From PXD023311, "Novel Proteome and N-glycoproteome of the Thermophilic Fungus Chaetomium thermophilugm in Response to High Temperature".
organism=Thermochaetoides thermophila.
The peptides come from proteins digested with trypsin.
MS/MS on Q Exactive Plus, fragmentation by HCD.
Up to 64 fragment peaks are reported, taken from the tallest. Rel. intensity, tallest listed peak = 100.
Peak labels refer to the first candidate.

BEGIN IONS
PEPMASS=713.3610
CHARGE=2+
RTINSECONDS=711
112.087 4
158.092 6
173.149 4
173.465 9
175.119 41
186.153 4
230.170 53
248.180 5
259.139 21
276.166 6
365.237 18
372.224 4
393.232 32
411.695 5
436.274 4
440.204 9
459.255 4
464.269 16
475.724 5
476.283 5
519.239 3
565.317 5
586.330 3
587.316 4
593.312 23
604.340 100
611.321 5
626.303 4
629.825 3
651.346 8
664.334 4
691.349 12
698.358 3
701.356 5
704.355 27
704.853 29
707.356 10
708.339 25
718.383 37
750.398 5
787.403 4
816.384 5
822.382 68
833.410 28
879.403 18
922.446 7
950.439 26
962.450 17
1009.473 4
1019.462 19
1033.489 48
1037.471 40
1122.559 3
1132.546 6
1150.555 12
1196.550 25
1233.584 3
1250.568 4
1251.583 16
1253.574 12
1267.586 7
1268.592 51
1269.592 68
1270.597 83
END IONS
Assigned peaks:
175.12	y1+ +R
276.17	y2+ +T
476.28	y4+ +SI
604.34	y6+ +GA
718.38	y7+ +N
833.41	y8+ +N(+0.98)
962.45	y9+ +E
1033.49	y10+ +A
393.23	b1+ +(+229.16)-Y
464.27	b2+ +A
593.31	b3+ +E
708.34	b4+ +N(+0.98)
822.38	b5+ +N
879.40	b6+ +G
950.44	b7+ +A
1037.47	b8+ +S
1150.56	b9+ +I
158.09	y1-NH3+
259.14	y2-NH3+
372.22	y3-NH3+
459.26	y4-NH3+
586.33	y6-H2O+
587.32	y6-NH3+
701.36	y7-NH3+
816.38	y8-NH3+
1019.46	b8-H2O+
1132.55	b9-H2O+
1233.58	b10-H2O+
365.24	a1+
436.27	a2+
565.32	a3+
922.45	a7+
1009.47	a8+
1122.56	a9+
704.36	precursor-H2O++
704.85	precursor-NH3++
112.09	R-NH3 immonium
230.17	cleaved tag
Proposed peptide: (+229.16)-YAEN(+0.98)NGASITR [65%]; (+229.16)-YAENN(+0.98)GASITR [30%]
Positional isomers that this scan does not fully resolve.
Precursor neutral mass: 1424.707 Da